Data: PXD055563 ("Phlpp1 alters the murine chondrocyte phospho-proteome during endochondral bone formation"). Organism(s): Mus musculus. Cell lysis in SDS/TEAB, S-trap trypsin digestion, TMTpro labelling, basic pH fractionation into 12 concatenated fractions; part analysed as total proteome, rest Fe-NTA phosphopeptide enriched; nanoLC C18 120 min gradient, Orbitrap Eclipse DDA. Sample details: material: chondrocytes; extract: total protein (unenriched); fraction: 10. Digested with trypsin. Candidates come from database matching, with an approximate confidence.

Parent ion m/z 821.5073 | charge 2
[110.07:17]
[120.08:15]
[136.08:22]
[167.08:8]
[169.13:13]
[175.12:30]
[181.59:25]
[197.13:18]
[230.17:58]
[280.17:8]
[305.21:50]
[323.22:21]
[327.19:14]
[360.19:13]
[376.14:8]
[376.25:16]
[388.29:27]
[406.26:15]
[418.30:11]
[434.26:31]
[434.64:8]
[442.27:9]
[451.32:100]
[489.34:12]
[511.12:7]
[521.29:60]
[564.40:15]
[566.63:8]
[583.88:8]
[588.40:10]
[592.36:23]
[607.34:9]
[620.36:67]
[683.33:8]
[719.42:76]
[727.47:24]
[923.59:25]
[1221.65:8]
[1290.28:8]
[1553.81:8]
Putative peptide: (+304.21)-ESVVPVYIK(+304.21)
Chance of being right: 0.99
PTMs: a TMTpro tag on the N-terminus and a TMTpro tag on K9 | Elemental formula: C65[13C]14H130N12[15N]4O20 | Calculated monoisotopic mass: 1640.9998 Da | Explained intensity: 61% | Organism: Mus musculus
Assigned peaks: y1+ (451.32) | b4+ (719.42) | b3+ (620.36) | b2+ (521.29) | intact tag (305.21) | b1+ (434.26) | y5+ (923.59) | y3+ (727.47) | a3+ (592.36) | Y immonium (136.08) | VP internal (197.13) | a1+ (406.26) | y2+ (564.40) | PVY internal (360.19) | VP-CO internal (169.13)